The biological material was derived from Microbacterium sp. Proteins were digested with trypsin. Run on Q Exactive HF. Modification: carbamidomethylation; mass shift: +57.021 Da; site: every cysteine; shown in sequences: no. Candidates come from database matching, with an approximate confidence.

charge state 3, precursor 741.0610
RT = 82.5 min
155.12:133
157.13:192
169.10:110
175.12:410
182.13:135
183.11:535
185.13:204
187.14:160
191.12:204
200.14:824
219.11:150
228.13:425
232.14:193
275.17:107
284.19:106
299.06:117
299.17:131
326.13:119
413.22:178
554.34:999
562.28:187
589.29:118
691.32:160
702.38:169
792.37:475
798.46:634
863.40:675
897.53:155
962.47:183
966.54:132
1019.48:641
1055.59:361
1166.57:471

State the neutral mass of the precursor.
From (m/z − 1.00728) × 3 we get 2220.161 Da.

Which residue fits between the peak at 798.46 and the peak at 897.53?
The gap comes to 99.07. The residue that fits is valine (V), residue mass 99.07.

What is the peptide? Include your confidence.
RIAAAAPFVSAFGVATECGIGR (probable)

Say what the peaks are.
157.13 -> int(IA-CO), 169.10 -> int(AP), 175.12 -> y1, 185.13 -> int(IA), 191.12 -> int(AF-CO), 219.11 -> int(AF), 228.13 -> int(GVA), 232.14 -> y2, 554.34 -> b6, 562.28 -> y5, 691.32 -> y6, 792.37 -> y7, 798.46 -> b8, 863.40 -> y8, 897.53 -> b9, 962.47 -> y9, 966.54 -> b10-H2O, 1019.48 -> y10, 1055.59 -> b11, 1166.57 -> y11

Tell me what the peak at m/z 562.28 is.
m/z 562.28, ion y5, the last 5 residues (CGIGR), charge 1+.

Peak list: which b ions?
b6, b8, b9 and b11.

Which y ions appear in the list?
y1, y2, y5, y6, y7, y8, y9, y10 and y11.

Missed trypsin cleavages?
The sequence shows 1: after R1.